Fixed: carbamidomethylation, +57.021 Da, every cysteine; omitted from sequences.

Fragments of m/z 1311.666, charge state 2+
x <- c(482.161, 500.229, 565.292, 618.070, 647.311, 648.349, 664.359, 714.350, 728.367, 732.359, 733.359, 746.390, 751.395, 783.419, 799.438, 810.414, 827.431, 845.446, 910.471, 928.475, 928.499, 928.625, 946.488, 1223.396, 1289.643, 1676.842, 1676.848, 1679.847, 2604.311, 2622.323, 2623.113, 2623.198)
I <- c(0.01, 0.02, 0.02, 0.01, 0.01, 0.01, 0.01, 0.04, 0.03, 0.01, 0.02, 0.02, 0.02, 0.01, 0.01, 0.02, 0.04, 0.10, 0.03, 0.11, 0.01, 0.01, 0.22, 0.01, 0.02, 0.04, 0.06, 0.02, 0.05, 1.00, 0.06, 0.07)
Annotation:
ion	m/z
y5	565.292
y6	664.359
y7	751.395
y16	1676.848
b7	732.359
b8	845.446
b9	946.488
y14-NH3++	733.359
b7-H2O	714.350
b8-H2O	827.431
b9-H2O	928.475
prec	2622.323
Best candidate: VEATVMTLTPPSFPDTALSVSTTTR
How sure: fairly confident, 90%
Other possibilities: -
Modified residues: none; Calculated monoisotopic mass: 2621.3258 Da; Share of listed intensity explained: 78%; Bonds covered: 6 of 24; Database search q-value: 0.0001

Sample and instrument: Digestion protease: trypsin. Data acquired on timsTOF Pro.